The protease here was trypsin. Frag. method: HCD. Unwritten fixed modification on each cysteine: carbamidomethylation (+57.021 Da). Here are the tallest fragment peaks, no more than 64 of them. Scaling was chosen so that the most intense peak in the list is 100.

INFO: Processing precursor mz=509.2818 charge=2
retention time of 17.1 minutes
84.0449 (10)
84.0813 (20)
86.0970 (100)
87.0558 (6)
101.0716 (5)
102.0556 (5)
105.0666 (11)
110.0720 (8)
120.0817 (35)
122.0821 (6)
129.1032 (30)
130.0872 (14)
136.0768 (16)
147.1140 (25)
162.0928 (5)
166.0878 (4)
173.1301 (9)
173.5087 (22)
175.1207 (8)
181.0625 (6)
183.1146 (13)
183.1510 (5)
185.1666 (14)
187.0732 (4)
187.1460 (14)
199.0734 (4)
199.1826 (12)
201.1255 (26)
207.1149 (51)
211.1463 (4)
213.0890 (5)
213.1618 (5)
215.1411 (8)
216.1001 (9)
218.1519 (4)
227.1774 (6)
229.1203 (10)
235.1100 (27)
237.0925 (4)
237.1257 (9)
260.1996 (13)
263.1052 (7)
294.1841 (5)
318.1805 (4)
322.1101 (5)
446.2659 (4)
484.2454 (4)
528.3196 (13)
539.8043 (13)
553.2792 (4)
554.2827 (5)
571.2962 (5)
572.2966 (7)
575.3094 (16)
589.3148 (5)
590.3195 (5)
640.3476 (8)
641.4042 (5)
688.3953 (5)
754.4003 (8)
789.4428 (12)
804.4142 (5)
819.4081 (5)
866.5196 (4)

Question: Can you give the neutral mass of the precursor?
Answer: The neutral mass is 1016.549 Da, from (m/z − 1.00728) × 2.

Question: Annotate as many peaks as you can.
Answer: y1 = 147.1140 | y2 = 260.1996 | y4 = 446.2659 | y5 = 575.3094 | y6 = 688.3953 | y7 = 789.4428 | b2 = 229.1203 | b5 = 572.2966 | y1-18 = 129.1032 | y1-17 = 130.0872 | b5-18 = 554.2827 | a1 = 102.0556 | a2 = 201.1255 | immonium E-18 = 84.0449 | immonium K-17 = 84.0813 | immonium L/I = 86.0970

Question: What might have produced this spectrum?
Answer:
1) EVTIEDALK - 99%